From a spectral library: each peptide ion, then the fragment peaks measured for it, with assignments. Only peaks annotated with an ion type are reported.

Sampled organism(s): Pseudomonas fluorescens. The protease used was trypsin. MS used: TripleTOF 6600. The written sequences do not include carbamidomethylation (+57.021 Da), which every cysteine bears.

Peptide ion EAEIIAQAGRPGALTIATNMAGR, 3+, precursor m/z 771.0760
1982.075 : 8 (y20); 1868.999 : 28 (y19); 1755.925 : 100 (y18)
1684.890 : 12 (y17); 1272.686 : 10 (y13); 1175.600 : 6 (y12)
1040.553 : 11 (b21++); 1039.549 : 7 (b10); 934.468 : 7 (y9)
826.415 : 12 (b8); 755.406 : 13 (b7); 720.345 : 29 (y7)
649.308 : 16 (y6); 624.315 : 7 (b13-NH3++); 556.302 : 7 (b5)
330.135 : 8 (b3); 86.097 : 20 (Imm-L/I)
Est. probability: 98%

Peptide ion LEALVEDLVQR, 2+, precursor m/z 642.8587
1284.721 : 100 (parent); 1171.631 : 2 (y10); 1042.593 : 38 (y9)
982.539 : 2 (b9); 971.554 : 14 (y8); 858.470 : 49 (y7)
759.399 : 40 (y6); 741.383 : 2 (y6-H2O); 655.371 : 2 (b6)
630.363 : 12 (y5); 526.323 : 4 (b5); 515.326 : 3 (y4)
427.255 : 3 (b4); 402.247 : 1 (y3); 399.262 : 2 (a4)
314.172 : 12 (b3); 243.135 : 8 (b2); 215.140 : 5 (a2)
175.118 : 3 (y1); 86.096 : 9 (Imm-L/I)
Est. probability: 99%

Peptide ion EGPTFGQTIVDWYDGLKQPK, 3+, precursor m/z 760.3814
2279.130 : 81 (parent); 2093.065 : 7 (y18); 1996.004 : 3 (y17)
1894.970 : 39 (y16); 1747.896 : 100 (y15); 1690.874 : 5 (y14)
1562.817 : 14 (y13); 1461.767 : 2 (y12); 1348.683 : 14 (y11)
1249.623 : 13 (y10); 1134.590 : 6 (y9); 1066.546 : 3 (y19-H2O++)
800.358 : 2 (b8-H2O); 785.449 : 6 (y7); 670.422 : 5 (y6)
571.246 : 2 (b6-H2O); 532.239 : 3 (b5); 514.228 : 9 (b5-H2O)
500.315 : 2 (y4); 367.161 : 7 (b4-H2O); 355.200 : 2 (y3-NH3)
287.137 : 1 (int(GQT)); 244.166 : 3 (y2); 171.112 : 2 (int(GL))
159.093 : 2 (Imm-W); 120.080 : 1 (Imm-F); 86.096 : 2 (Imm-L/I)
Est. probability: 99%